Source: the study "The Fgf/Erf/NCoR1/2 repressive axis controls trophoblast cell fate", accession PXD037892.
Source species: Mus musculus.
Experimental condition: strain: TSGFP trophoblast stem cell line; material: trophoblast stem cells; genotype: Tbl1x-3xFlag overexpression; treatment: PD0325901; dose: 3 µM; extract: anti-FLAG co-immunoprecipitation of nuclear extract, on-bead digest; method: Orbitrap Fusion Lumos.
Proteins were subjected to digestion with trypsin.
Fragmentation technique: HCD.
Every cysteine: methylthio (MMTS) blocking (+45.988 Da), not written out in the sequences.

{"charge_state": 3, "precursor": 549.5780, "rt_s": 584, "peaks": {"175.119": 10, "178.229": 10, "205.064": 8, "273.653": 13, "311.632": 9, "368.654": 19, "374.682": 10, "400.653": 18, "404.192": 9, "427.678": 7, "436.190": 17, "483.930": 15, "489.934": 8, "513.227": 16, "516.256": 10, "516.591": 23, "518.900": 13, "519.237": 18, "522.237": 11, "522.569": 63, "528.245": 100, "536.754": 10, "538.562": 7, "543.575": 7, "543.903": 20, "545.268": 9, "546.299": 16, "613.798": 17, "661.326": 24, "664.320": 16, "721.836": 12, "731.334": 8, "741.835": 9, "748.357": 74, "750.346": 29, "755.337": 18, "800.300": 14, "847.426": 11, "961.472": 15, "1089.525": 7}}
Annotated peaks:
175.119 → y1
546.299 → y4
273.653 → y4(2+)
661.326 → y5
748.357 → y6
374.682 → y6(2+)
847.426 → y7
961.472 → y8
1089.525 → y9
545.268 → y9(2+)
613.798 → y10(2+)
664.320 → y11(2+)
721.836 → y12(2+)
750.346 → y13(2+)
205.064 → b2
800.300 → b7
400.653 → b7(2+)
731.334 → y6-NH3
536.754 → y9-NH3(2+)
741.835 → y13-NH3(2+)
528.245 → prec-CH4SO(3+)
543.575 → prec-H2O(3+)
543.903 → prec-NH3(3+)
Sequences that fit: {"M(+15.99)GDTHQNVSDNKER": "very strong, 99%"}
Modifications: oxidation on M1; Mass error: +0.4 ppm; Share of listed intensity explained: 63%; Bonds covered: 11 of 13; Protein match: E3 ubiquitin-protein ligase TRIM21 (Trim21, Q62191); Position in protein: 315-328; Taxon: Mus musculus